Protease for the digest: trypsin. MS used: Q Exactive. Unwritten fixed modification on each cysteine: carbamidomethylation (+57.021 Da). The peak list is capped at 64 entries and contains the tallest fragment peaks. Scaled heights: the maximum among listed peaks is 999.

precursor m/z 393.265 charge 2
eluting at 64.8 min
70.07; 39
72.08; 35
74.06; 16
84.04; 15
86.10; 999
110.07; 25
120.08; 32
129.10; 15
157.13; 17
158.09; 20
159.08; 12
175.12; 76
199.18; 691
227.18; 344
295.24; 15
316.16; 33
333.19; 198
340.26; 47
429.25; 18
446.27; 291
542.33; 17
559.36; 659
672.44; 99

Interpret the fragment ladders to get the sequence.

For the precursor at m/z 393.265 in charge state 2+, the neutral mass is 784.515 Da.

y ions in order from the C-terminus, measured from water plus a proton (19.018):
y1 175.12: +156.10 = R
y3 333.19: +158.07 = a gap that fits A + S, or G + T (order open)
y4 446.27: +113.08 = L/I
y5 559.36: +113.09 = L/I
y6 672.44: +113.08 = L/I
Between the last y ion and the whole peptide (MH+): 113.08 = L/I

Start at 1.007 (a proton) and follow the b series from the N-terminus:
b2 227.18: +226.17 = a gap consistent with L/I + L/I
b3 340.26: +113.08 = L/I

These singly charged ions give only part of the sequence: LLLL(158.07 Da)R. Any L could be I.

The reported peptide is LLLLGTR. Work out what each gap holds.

The gap of 158.07 is GT, calculated 158.069.
Peptide mass: 784.517 Da (calculated).

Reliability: 95%
Identified fragments: imm(T) (74.06), imm(L/I) (86.10), y1-NH3 (158.09), internal GT (159.08), y1 (175.12), a2 (199.18), b2 (227.18), y3-NH3 (316.16), y3 (333.19), b3 (340.26), y4-NH3 (429.25), y4 (446.27), y5-NH3 (542.33), y5 (559.36), y6 (672.44)